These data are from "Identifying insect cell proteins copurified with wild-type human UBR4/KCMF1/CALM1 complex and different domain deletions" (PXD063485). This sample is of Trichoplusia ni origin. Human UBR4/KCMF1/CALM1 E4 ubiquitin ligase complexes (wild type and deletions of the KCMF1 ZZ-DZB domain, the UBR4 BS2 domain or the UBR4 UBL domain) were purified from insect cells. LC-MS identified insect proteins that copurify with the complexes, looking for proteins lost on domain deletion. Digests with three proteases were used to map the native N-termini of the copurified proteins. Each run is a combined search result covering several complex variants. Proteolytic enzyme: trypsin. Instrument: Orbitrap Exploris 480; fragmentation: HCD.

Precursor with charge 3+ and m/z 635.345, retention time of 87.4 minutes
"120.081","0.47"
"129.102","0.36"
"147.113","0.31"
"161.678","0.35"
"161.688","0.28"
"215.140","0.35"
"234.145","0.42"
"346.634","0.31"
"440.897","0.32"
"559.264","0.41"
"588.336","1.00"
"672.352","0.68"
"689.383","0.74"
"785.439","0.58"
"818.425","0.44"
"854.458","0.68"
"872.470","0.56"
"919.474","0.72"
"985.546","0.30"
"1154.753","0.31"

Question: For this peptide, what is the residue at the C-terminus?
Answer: Lysine [K].

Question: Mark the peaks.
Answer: y(1)-H2O = 129.102, y(1) = 147.113, LT internal = 215.140, y(2) = 234.145, b(4) = 559.264, y(6) = 588.336, b(5) = 672.352, y(7) = 689.383, b(6) = 785.439, y(8) = 818.425, b(7)-H2O = 854.458, b(7) = 872.470, y(9) = 919.474, b(8) = 985.546

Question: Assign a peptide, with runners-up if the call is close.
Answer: ERIC(cam)LLSLTETPSGLSK (prob. 99%)

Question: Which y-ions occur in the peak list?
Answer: y1, y2, y6, y7, y8 and y9.

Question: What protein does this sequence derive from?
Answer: E3 SUMO-protein ligase RanBP2-like (LOC113492734, A0A7E5VD10), residues 233 to 249.

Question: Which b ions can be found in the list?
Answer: b4, b5, b6, b7 and b8.

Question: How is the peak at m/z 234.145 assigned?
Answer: The signal at m/z 234.145 corresponds to y(2), namely the last 2 residues (SK), charge 1+.